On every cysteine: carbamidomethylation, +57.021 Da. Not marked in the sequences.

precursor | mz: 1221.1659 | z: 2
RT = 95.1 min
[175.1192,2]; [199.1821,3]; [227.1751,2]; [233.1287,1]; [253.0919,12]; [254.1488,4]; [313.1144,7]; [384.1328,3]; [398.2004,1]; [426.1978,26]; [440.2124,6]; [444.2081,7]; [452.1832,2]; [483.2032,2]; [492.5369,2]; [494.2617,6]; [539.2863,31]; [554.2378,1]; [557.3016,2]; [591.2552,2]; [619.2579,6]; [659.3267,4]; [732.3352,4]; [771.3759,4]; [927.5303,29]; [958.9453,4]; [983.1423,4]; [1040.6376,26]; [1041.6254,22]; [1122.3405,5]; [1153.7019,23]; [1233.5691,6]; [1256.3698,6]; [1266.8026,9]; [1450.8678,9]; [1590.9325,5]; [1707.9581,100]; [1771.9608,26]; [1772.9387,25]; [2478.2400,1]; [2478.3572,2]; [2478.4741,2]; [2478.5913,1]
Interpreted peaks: 175.1192 = y1, 199.1821 = a2, 227.1751 = b2, 539.2863 = b6-H2O, 557.3016 = b6, 619.2579 = internal PCM(+15.99)TI, 927.5303 = y9, 1040.6376 = y10, 1153.7019 = y11, 1266.8026 = y12, 1450.8678 = y14-CH4SO, 1707.9581 = y16-CH4SO, 1771.9608 = y16
Best candidate: LLGDGTIPCM(+15.99)TIILGGNLIQGLR
Match confidence: very likely, 90%
Modifications: oxidation on M10 | Chemical formula: C106H185N29O32S2 | Precursor error: -0.4 ppm | Matched intensity: 60% | Bond coverage: 8 of 22 | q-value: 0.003 | Observed mass: 2440.317 Da | Residues the ladder does not order: G3-T6, P8-T11, G15-L22

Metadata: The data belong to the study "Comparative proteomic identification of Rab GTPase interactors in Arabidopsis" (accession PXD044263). The sample originates from Arabidopsis thaliana. Sample details: strain: Col-0; material: roots; treatment: naphthyl acetic acid; dose: 5 µM; time: 3 days after treatment (17 days growth); medium: 0.3x Murashige and Skoog, 1% sucrose, liquid; extract: anti-GFP co-immunoprecipitation of crosslinked microsomes. The protein sample was treated with trypsin for digestion. Spectra were acquired on Q Exactive.